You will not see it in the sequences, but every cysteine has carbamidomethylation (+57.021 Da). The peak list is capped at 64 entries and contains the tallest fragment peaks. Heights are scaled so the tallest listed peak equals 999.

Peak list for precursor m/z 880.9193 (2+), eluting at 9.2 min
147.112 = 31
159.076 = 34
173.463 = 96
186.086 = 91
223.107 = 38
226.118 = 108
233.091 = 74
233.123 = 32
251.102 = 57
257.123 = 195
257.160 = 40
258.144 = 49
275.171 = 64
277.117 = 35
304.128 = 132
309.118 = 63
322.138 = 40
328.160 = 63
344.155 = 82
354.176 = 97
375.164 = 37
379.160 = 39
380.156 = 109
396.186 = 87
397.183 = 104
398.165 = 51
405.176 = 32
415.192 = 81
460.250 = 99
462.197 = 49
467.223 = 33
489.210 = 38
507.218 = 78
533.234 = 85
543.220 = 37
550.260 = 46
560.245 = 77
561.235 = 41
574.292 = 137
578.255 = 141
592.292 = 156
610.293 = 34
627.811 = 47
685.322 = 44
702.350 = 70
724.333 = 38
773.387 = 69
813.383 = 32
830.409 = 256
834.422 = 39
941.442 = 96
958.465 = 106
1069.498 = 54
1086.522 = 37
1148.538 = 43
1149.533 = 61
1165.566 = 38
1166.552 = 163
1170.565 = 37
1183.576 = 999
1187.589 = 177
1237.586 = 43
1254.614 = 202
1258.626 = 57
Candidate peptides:
* YSAGQAPQQGAQNGQQK 99%
Calculated mass: 1759.8238 Da
Backbone bonds with an ion: 14 of 16
Measured neutral mass: 1759.824 Da
Order not shown by the fragments: Y1-S2, G14-Q15
Peak annotations:
m/z 147.112: y1
m/z 275.171: y2
m/z 460.250: y4
m/z 574.292: y5
m/z 702.350: y6
m/z 773.387: y7
m/z 830.409: y8
m/z 958.465: y9
m/z 1086.522: y10
m/z 1183.576: y11
m/z 592.292: y11²⁺
m/z 1254.614: y12
m/z 627.811: y12²⁺
m/z 251.102: b2
m/z 322.138: b3
m/z 379.160: b4
m/z 507.218: b5
m/z 578.255: b6
m/z 257.160: y2-H2O
m/z 258.144: y2-NH3
m/z 685.322: y6-NH3
m/z 813.383: y8-NH3
m/z 941.442: y9-NH3
m/z 1069.498: y10-NH3
m/z 1166.552: y11-NH3
m/z 1237.586: y12-NH3
m/z 233.091: b2-H2O
m/z 304.128: b3-H2O
m/z 489.210: b5-H2O
m/z 560.245: b6-H2O
m/z 223.107: a2
m/z 550.260: a6
m/z 159.076: int SA
m/z 186.086: int GQ
m/z 226.118: int PQ
m/z 257.123: int QQ
m/z 328.160: int AGQA
m/z 344.155: int SAGQ
m/z 354.176: int PQQ
m/z 610.293: int PQQGAQ

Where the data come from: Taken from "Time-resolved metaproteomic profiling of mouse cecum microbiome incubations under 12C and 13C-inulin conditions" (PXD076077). The digest was prepared with trypsin. For these measurements the instrument was Orbitrap Fusion and fragmentation was done by HCD.